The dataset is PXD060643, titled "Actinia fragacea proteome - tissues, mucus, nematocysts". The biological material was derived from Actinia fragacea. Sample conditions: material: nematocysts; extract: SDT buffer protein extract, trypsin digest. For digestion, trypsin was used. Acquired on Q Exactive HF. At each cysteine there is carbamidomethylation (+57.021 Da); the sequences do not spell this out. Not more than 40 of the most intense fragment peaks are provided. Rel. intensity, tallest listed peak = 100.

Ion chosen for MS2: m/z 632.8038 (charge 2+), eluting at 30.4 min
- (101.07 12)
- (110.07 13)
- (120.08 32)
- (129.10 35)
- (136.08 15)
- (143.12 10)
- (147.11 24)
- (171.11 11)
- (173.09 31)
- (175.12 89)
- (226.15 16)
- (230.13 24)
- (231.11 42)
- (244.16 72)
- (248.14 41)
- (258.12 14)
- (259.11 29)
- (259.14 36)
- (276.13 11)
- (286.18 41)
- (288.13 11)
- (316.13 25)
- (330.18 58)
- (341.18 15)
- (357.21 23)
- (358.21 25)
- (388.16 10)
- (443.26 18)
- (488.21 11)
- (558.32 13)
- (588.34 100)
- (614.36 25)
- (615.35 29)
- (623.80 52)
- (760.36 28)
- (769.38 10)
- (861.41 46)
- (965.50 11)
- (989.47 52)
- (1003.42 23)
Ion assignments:
  147.11 y1 +K
  244.16 y2 +P
  358.21 y3 +N
  760.36 y6 +ECL
  861.41 y7 +T
  989.47 y9 +GA
  276.13 b2 +QF
  129.10 y1-H2O
  226.15 y2-H2O
  341.18 y3-NH3
  258.12 b2-H2O
  259.11 b2-NH3
  316.13 b3-NH3
  488.21 b5-NH3
  1003.42 b9-H2O
  101.07 a1
  248.14 a2
  623.80 parent-H2O++
  173.09 internal AT
  388.16 internal CLN
  120.08 imm(F)
Best candidate: QFGATECLNPK
Assignment confidence: 99%
Theoretical neutral mass: 1263.5918 Da; Precursor error: +1.0 ppm; Source protein: S-(hydroxymethyl)glutathione dehydrogenase (LOC116288230, A0A6P8HDZ0); Precursor neutral mass: 1263.593 Da